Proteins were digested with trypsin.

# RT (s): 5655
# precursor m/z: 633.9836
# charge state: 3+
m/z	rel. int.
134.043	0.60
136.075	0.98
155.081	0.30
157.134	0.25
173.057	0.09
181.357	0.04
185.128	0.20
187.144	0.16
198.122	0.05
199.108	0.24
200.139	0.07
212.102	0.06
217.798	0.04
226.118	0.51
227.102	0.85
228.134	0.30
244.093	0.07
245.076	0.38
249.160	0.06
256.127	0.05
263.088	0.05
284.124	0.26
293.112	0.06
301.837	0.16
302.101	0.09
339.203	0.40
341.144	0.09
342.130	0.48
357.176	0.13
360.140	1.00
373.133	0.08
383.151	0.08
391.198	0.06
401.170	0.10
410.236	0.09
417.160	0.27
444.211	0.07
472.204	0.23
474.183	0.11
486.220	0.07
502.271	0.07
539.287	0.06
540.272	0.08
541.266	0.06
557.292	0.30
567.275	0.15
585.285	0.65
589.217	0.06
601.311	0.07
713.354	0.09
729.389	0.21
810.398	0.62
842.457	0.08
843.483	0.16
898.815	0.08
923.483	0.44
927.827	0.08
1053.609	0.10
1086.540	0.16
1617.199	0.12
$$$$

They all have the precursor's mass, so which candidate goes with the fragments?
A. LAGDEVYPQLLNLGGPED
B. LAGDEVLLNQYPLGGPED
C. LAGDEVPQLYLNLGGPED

Answer C: LAGDEVPQLYLNLGGPED. b and y ion matches: 10 for A, 9 for B and 12 for C.

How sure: 99%
Explained peaks: [(360.14, "y3"), (136.08, "immonium Y"), (227.10, "int PE"), (585.29, "b6"), (810.40, "b8"), (134.04, "y1"), (226.12, "int PQ"), (342.13, "y3-18"), (923.48, "b9"), (339.20, "int PQL"), (245.08, "y2-18"), (155.08, "int GP"), (228.13, "int LN"), (557.29, "a6"), (417.16, "y4"), (284.12, "int GPE"), (157.13, "a2"), (199.11, "int PE-28"), (729.39, "int PQLYLN"), (185.13, "b2"), (1086.54, "b10"), (567.28, "b6-18"), (357.18, "b4"), (474.18, "y5"), (173.06, "int GD"), (302.10, "int GDE"), (341.14, "int GGPE"), (373.13, "int AGDE"), (244.09, "int AGD"), (200.14, "int LN-28"), (486.22, "b5"), (391.20, "int YLN"), (212.10, "int GGP"), (263.09, "y2"), (198.12, "int PQ-28")]